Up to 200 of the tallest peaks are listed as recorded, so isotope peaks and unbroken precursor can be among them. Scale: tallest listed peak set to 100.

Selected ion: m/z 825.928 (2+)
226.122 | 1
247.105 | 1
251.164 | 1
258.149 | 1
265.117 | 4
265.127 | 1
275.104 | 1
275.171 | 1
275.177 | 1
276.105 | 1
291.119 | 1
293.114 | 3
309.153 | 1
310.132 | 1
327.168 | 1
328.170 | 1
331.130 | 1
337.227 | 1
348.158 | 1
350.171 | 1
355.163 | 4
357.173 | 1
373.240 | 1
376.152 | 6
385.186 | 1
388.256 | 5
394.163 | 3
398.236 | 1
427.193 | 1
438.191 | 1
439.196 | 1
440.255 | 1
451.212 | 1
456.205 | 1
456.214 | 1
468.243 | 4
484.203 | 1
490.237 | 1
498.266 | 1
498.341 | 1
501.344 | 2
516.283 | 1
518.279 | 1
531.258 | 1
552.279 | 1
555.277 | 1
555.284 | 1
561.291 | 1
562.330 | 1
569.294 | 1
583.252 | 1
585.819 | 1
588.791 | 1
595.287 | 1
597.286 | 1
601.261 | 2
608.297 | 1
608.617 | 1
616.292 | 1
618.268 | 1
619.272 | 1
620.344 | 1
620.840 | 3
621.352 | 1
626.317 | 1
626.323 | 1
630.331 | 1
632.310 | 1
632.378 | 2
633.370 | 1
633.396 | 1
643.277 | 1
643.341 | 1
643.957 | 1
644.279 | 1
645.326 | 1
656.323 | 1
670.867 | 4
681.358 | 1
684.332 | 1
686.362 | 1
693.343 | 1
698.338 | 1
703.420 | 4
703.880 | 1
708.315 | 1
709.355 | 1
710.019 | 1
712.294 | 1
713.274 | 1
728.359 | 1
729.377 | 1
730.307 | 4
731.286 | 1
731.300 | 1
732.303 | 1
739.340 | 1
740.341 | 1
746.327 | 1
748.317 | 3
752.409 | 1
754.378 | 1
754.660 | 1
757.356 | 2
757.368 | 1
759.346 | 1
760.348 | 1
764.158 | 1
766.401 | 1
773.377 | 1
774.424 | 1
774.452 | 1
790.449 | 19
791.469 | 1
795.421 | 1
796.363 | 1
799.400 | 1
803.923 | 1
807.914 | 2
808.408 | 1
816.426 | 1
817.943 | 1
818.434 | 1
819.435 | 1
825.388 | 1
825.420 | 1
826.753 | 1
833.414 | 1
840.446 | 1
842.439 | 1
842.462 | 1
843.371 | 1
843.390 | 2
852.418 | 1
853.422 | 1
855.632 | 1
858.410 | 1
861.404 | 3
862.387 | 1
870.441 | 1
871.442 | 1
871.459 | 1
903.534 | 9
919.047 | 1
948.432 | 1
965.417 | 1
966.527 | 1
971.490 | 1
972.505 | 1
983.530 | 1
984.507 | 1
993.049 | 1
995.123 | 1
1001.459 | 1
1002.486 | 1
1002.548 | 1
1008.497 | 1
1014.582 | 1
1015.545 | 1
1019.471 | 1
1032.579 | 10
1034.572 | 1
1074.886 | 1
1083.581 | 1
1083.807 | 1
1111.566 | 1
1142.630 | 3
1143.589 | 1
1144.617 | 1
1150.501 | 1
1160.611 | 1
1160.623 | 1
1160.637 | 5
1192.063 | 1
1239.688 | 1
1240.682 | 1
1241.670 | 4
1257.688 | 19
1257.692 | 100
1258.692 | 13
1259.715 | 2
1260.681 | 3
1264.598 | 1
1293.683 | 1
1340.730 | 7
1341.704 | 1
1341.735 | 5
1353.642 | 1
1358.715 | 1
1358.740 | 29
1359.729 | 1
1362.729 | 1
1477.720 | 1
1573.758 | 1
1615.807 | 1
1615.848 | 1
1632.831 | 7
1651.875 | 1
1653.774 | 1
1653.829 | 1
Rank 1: EYTPQEISAMILQK
Est. probability: 99%
PTMs: none
Explained intensity: 48%
Cleavages seen: 11 of 13
Taxon: Chryseobacterium nematophagum
Annotation:
y_2-17 258.15
a_2 265.12
b_2-18 275.10
y_2 275.17
b_2 293.11
internal TPQ 327.17
internal PQE 355.16
b_3-18 376.15
y_3 388.26
b_3 394.16
internal PQEI 468.24
y_4 501.34
internal PQEIS 555.28
b_5-18 601.26
y_11-18^2 620.34
y_11-17^2 620.84
internal PQEISA 626.32
y_5 632.38
y_12-18^2 670.87
y_6 703.42
b_6-18 730.31
b_6-17 731.29
b_6 748.32
y_7 790.45
b_7-18 843.39
b_7 861.40
y_8 903.53
b_8 948.43
b_9-18 1001.46
y_9-17 1015.55
b_9 1019.47
y_9 1032.58
y_10-18 1142.63
b_10 1150.50
y_10 1160.64
y_11-18 1239.69
y_11-18 iso1 1240.68
y_11 1257.69
y_11 iso1 1258.69
y_12-18 1340.73
y_12-17 1341.70
y_12-18 iso1 1341.74
y_12 1358.74

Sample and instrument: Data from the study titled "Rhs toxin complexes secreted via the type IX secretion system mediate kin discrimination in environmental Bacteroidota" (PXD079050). The sample analysed here came from Chryseobacterium nematophagum. Conditions of this sample: material: culture supernatant (secreted proteins); time: overnight culture; extract: TCA precipitation. Proteolysis was carried out with trypsin. MS used: timsTOF HT.